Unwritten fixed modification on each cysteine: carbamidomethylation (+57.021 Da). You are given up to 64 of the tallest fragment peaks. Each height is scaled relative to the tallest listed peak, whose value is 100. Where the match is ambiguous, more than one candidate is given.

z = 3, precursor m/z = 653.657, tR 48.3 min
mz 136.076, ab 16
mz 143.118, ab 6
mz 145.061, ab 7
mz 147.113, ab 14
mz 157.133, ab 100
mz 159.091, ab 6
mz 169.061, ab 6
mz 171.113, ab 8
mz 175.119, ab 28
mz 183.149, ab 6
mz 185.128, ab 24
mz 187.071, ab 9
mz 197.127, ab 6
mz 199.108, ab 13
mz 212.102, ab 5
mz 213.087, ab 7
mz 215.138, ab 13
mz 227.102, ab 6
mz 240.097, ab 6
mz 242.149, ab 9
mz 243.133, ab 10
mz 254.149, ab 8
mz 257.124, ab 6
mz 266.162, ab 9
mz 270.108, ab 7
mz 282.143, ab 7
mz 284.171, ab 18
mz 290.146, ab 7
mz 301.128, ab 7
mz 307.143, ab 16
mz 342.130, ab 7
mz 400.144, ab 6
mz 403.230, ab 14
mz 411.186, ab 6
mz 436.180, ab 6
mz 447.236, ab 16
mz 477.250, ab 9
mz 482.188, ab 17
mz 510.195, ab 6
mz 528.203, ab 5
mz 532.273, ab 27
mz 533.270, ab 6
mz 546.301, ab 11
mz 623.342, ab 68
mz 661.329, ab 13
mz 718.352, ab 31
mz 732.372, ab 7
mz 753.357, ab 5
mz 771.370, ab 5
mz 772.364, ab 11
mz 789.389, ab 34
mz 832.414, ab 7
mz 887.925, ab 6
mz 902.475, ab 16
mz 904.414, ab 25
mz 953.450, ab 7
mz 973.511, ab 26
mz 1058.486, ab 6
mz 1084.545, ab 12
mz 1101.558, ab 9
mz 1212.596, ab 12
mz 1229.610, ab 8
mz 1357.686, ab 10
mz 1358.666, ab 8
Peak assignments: immonium Y (136.076), internal IG-CO (143.118), internal GS (145.061), y(1) (147.113), a(2) (157.133), internal EG-H2O (169.061), internal IG (171.113), b(2) (185.128), internal EG (187.071), b(3) (242.149), internal QQ (257.124), y(2)-H2O (266.162), y(2) (284.171), internal YH (301.128), y(3) (447.236), y(4) (546.301), y(5) (661.329), y(6)-H2O (771.370), y(6)-NH3 (772.364), y(6) (789.389), y(17)++ (887.925), y(7) (902.475), y(8) (973.511), y(9)-NH3 (1084.545), y(9) (1101.558), y(10)-NH3 (1212.596), y(12) (1357.686)
Interpretation: AIGSGSEGAQQALQDVYHK (0.99)
Modifications: none
Formula: C83H131N25O30
Calculated mass: 1957.9494 Da
Matched intensity: 49%
Cleavages seen: 12 of 18
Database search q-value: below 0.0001
From protein: Proteasome subunit alpha type (DPMN_004024, A0A9D4RSL6)
Taxon: Dreissena polymorpha
Measured neutral mass: 1957.949 Da

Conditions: Source organism: Dreissena polymorpha. Proteins run briefly into SDS-PAGE, excised as a single band, trypsin digested; peptides analysed by LC-MS/MS on a Q Exactive HF. Digestion enzyme: trypsin.